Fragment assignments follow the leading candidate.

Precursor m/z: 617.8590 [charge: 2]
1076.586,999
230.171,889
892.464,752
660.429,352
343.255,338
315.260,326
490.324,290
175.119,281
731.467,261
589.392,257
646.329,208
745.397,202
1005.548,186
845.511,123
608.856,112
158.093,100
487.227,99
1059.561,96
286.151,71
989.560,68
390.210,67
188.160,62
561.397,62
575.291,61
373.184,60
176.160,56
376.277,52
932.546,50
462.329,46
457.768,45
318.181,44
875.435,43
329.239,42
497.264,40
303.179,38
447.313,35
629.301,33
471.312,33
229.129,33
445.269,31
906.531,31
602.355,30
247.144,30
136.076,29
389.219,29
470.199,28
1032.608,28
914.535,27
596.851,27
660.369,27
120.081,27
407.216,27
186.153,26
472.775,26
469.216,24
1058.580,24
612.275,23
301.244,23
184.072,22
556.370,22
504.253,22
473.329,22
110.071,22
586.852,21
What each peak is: 175.119: y1, 303.179: y3, 390.210: y4, 504.253: y5, 575.291: y6, 646.329: y7, 745.397: y8, 892.464: y9, 343.255: b1, 490.324: b2, 589.392: b3, 660.429: b4, 731.467: b5, 845.511: b6, 932.546: b7, 989.560: b8, 158.093: y1-NH3, 229.129: y2-NH3, 286.151: y3-NH3, 373.184: y4-NH3, 487.227: y5-NH3, 629.301: y7-NH3, 875.435: y9-NH3, 914.535: b7-H2O, 315.260: a1, 462.329: a2, 561.397: a3, 608.856: prec-H2O²⁺, 247.144: int FV, 318.181: int FVA, 389.219: int FVAA, 120.081: Imm-F, 230.171: whole tag
Assignment: (tmt)-IFVAANSGAR
Estimated probability: 99%
Other possibilities: none found
Modifications: a TMT 6/10/11-plex tag on the N-terminus; Formula: C52[13C]4H92N15[15N]O15; Monoisotopic mass: 1233.7033 Da; Mass error: +0.2 ppm; Bond coverage: 9 of 9; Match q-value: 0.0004; Protein: Acetyl-CoA carboxylase 1 (ACACA, A0A8C0RX08); Organism: Canis lupus; Precursor neutral mass: 1233.703 Da

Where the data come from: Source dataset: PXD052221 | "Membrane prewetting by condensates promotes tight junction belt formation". The sample was prepared from Canis lupus familiaris. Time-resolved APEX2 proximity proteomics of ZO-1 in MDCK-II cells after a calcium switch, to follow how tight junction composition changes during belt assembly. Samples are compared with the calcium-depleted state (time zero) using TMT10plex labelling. The sample: strain: MDCK-II. Cleavage enzyme: trypsin. Instrument: Orbitrap Fusion Lumos.